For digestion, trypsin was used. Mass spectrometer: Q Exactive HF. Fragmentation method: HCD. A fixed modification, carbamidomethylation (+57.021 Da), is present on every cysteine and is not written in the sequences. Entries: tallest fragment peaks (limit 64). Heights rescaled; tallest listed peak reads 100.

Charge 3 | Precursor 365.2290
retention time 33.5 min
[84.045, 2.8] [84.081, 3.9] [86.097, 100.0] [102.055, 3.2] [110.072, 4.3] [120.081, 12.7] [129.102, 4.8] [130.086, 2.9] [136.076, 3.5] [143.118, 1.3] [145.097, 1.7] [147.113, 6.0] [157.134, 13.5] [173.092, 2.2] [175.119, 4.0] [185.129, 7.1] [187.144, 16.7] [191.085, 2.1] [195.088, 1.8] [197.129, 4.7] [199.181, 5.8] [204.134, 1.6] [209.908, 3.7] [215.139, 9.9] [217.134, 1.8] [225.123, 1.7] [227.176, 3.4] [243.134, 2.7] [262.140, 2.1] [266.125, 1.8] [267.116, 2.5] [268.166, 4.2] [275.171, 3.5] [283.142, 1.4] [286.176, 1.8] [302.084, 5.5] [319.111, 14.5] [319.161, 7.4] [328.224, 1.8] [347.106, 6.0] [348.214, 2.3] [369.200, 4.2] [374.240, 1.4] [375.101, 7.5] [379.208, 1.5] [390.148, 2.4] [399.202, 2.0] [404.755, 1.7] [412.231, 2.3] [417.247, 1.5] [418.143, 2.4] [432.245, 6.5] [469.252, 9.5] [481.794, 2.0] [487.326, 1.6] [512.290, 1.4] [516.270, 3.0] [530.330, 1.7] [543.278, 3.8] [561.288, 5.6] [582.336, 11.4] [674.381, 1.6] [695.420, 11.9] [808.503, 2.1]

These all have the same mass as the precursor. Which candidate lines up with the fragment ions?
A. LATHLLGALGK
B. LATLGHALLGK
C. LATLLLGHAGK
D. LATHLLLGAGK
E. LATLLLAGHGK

The answer is LATLLLGHAGK, option C.

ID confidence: 0.99
Annotated peaks:
  84.081 imm K-NH3
  86.097 imm L/I
  110.072 imm H
  129.102 y1-H2O
  130.086 y1-NH3
  145.097 internal AT-CO
  147.113 y1
  157.134 a2
  173.092 internal AT
  185.129 b2
  187.144 internal TL-CO
  195.088 internal GH
  197.129 internal TL-H2O
  199.181 internal LL-CO
  204.134 y2
  215.139 internal TL
  227.176 internal LL
  266.125 internal GHA
  268.166 b3-H2O
  275.171 y3
  286.176 b3
  328.224 internal TLL
  348.214 y7^2+
  379.208 internal LGHA
  404.755 y8^2+
  412.231 y4
  469.252 y5
  481.794 y10-H2O^2+
  582.336 y6
  695.420 y7
  808.503 y8